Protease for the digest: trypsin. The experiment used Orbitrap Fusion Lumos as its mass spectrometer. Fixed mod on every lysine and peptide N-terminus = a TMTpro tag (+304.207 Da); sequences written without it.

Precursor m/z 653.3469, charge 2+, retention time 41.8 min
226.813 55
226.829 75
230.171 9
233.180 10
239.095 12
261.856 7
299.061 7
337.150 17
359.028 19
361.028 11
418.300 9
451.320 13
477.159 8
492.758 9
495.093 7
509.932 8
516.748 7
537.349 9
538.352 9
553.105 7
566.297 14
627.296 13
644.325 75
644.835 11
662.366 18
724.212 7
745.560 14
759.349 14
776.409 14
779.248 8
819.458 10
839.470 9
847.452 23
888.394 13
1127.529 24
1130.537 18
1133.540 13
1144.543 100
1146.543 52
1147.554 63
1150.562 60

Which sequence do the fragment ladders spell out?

The neutral mass calculated from the precursor m/z 653.3469 and charge 2+ is 1304.679 Da.

y series | from C-terminus | start H2O + H+ (19.018):
y 644.325: +625.307 = an unread stretch
y 759.349: +115.024 = D
y 888.394: +129.045 = E
Subtract the last y ion from the whole peptide (MH+): 417.29 = L/I with the terminal +304.21

Take a proton (1.007) as the start and read the b series from the N-terminus:
b1 418.300: +417.293 = L/I with the terminal +304.21
b3 662.366: +244.066 = a gap (could be D + E, in either order)
b4 776.409: +114.043 = N
b5 847.452: +71.043 = A
Step from the last b ion to MH+ less water: 440.22 = an unread stretch

Reading, N- to C-terminus: LEDNA(440.22 Da) (unresolved stretches are given as masses). I and L are not distinguished.

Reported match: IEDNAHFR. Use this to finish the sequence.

HFR weighs 440.228, for the gap of 440.22.
Peptide mass: 1304.680 Da (calculated).

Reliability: secure, 99%
Matched peaks:
418.300 b1
492.758 b6++
566.297 b7++
627.296 y5-NH3
644.325 y5
644.835 parent-NH3++
662.366 b3
759.349 y6
776.409 b4
847.452 b5
888.394 y7